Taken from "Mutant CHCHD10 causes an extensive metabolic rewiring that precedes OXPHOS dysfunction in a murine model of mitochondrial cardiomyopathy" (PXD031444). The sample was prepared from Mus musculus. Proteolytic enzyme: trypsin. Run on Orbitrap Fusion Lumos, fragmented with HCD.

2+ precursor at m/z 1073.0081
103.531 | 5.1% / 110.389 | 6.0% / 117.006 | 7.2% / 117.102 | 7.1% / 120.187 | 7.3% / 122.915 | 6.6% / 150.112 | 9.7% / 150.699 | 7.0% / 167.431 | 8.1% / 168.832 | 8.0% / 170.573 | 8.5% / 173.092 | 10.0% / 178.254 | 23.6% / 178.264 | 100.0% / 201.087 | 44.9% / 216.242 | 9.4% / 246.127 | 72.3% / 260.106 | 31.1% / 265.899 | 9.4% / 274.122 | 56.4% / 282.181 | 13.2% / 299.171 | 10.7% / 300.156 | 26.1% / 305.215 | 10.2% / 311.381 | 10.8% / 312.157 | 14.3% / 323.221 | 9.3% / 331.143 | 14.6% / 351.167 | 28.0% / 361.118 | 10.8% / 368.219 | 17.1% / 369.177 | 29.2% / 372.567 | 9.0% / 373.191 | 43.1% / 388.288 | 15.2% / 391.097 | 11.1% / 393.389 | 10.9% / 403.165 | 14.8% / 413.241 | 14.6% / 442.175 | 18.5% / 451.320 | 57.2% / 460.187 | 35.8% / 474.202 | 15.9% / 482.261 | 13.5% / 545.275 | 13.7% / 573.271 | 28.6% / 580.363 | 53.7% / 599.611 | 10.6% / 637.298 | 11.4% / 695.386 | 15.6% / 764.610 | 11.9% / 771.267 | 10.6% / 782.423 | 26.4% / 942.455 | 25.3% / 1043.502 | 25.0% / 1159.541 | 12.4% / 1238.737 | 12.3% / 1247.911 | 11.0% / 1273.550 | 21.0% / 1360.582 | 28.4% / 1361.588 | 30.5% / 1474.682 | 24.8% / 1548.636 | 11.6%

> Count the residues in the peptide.
Residues: 16.

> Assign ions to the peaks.
y1 = 451.320, y2 = 580.363, b2 = 201.087, VC(cam)I internal = 373.191, b4 = 460.187, y9 isotope = 1361.588, b5 = 573.271, y9 = 1360.582, y4 = 782.423, b3 = 300.156, y5 = 942.455, y6 = 1043.502, y8 = 1273.550, b4-H2O = 442.175, y3 = 695.386, AVC(cam) internal = 331.143, a5 = 545.275, cleaved tag = 305.215, a2 = 173.092

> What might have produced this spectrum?
#1 EAVC(cam)IVLSDDTC(cam)SDEK(tmtpro) - 99%

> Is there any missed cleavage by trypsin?
None.

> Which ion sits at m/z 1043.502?
At m/z 1043.502: y6, corresponding to the last 6 residues (TCSDEK), charge 1+.

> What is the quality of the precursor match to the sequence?
Calculated m/z: 1073.0042; error: +3.7 ppm.

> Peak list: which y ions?
y1, y2, y3, y4, y5, y6, y8 and y9.